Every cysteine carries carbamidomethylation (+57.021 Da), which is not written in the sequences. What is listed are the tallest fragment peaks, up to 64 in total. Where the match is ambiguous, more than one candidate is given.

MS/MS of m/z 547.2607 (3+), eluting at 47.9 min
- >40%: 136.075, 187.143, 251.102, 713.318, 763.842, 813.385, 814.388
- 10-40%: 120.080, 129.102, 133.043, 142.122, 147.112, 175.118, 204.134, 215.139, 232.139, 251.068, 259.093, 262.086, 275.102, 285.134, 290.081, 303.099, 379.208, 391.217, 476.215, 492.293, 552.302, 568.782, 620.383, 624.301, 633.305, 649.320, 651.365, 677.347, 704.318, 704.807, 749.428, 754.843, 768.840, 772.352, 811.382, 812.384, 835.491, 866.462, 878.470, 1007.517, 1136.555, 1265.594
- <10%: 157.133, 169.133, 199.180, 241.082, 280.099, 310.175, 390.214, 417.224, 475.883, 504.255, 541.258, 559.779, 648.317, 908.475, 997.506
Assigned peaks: {"y1": 175.118, "y2": 232.139, "y3": 379.208, "y4": 492.293, "y5": 620.383, "y6": 749.428, "y7": 878.470, "y8": 1007.517, "y8++": 504.255, "y9": 1136.555, "y9++": 568.782, "y10": 1265.594, "y10++": 633.305, "y11++": 713.318, "y11+++": 475.883, "y12++": 763.842, "b2": 215.139, "y9-H2O++": 559.779, "y10-H2O++": 624.301, "y11-H2O++": 704.318, "y12-H2O++": 754.843, "a2": 187.143, "precursor-H2O+++": 541.258, "internal EE-H2O": 241.082, "internal EE": 259.093, "internal TC": 262.086, "internal CE": 290.081, "Imm-F": 120.080, "Imm-C(cam)": 133.043, "y11+++ 13C": 476.215}
Suggested sequence: LTCEEEEEKIFGR
ID confidence: 0.99
Not ruled out: none
Modified residues: only the fixed ones
Formula: C69H110N18O26S
Calculated mass: 1638.7559 Da
Share of listed intensity explained: 47%
Bond coverage: 12 of 12
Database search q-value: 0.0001
From protein: SWI/SNF-related matrix-associated actin-dependent regulator of chromatin subfamily A member 2 (SMARCA2, P51531)
Position in protein: 1294-1306
Protein's organism: Homo sapiens
Precursor neutral mass: 1638.760 Da

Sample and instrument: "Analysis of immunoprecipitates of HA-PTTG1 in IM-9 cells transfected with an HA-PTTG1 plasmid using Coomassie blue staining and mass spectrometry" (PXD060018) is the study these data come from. Organism of origin: Homo sapiens. Recorded for this sample: strain: IM-9; material: cells; genotype: overexpression of HA-PTTG1; treatment: anti-HA immunoprecipitation (bait HA-PTTG1); extract: anti-HA agarose immunoprecipitate, SDS-PAGE gel bands. Proteins were cut into peptides with trypsin. Setup: LTQ Orbitrap, HCD.